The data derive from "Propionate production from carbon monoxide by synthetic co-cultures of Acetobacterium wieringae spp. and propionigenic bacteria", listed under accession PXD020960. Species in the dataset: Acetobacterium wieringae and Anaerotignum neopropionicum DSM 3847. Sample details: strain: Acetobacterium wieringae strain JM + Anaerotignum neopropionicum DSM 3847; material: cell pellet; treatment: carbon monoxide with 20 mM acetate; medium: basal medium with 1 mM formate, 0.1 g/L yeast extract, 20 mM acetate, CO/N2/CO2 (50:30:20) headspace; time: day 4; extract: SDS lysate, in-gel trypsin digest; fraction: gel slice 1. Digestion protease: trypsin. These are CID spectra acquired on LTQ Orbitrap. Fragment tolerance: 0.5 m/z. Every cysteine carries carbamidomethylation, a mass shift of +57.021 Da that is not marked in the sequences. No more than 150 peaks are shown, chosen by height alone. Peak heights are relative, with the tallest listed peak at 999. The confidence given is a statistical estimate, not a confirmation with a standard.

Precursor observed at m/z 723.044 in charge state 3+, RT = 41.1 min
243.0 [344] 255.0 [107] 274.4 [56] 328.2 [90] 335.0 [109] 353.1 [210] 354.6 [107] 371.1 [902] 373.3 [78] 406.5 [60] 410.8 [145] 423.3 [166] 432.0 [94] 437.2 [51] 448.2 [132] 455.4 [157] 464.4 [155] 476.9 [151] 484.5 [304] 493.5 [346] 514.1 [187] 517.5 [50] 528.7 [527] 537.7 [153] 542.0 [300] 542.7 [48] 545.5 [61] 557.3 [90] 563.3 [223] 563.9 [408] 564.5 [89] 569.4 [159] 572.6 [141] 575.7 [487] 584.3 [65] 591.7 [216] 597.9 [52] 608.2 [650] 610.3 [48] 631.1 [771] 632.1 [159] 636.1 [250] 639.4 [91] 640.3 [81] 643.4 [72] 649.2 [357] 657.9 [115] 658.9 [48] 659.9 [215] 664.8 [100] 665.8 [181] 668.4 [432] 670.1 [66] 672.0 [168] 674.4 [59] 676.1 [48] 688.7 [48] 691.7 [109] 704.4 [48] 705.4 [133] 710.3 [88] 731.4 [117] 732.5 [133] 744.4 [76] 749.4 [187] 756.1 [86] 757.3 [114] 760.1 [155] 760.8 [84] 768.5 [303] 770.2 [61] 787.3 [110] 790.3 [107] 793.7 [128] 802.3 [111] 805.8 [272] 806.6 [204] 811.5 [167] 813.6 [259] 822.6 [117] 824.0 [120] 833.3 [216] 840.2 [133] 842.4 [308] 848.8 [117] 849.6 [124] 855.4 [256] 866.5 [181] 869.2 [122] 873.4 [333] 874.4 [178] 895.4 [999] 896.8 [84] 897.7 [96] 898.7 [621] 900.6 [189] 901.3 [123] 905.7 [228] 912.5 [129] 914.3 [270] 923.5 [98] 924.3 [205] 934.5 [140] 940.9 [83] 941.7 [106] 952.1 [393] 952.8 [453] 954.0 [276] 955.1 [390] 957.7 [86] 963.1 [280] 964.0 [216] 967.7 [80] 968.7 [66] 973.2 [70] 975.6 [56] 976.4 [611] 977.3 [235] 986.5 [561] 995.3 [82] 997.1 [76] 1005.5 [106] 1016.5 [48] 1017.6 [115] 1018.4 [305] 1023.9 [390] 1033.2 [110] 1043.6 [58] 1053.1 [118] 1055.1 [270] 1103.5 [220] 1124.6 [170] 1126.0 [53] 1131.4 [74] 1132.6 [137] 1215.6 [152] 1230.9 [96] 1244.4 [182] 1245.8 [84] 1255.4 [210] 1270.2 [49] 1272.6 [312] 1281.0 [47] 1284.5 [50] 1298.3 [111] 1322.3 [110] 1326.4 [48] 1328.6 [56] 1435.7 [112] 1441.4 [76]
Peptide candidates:
- IELDAPAYISAAGYTM[Oxidation]LPVR | high, 99%
Elemental formula: C98H155N23O30S; Monoisotopic mass: 2166.1031 Da; Backbone bonds with an ion: 13 of 19; Protein match: Copper amine oxidase-like N-terminal domain-containing protein (CLNEO_01590, A0A136WHZ4); Residues: 695-714; Species: Anaerotignum neopropionicum; Order taken from the database: I1-E2, L3-D4, P6-A7, S10-A12, P18-V19
Fragment ions: 243.0 b2, 328.2 a3, 371.1 y3, 484.5 y4, 563.9 b11-H2O²⁺, 608.2 b12²⁺, 631.1 y5, 632.1 y5 M+1, 710.3 b7, 732.5 y6, 813.6 y15²⁺, 842.4 b16²⁺, 848.8 y16²⁺, 855.4 b8-H2O, 873.4 b8, 874.4 b8 M+1, 895.4 y7, 898.7 b17²⁺, 934.5 y8-H2O, 963.1 y18²⁺, 986.5 b9, 997.1 b19²⁺, 1005.5 y9-H2O, 1215.6 b12, 1272.6 b13, 1435.7 b14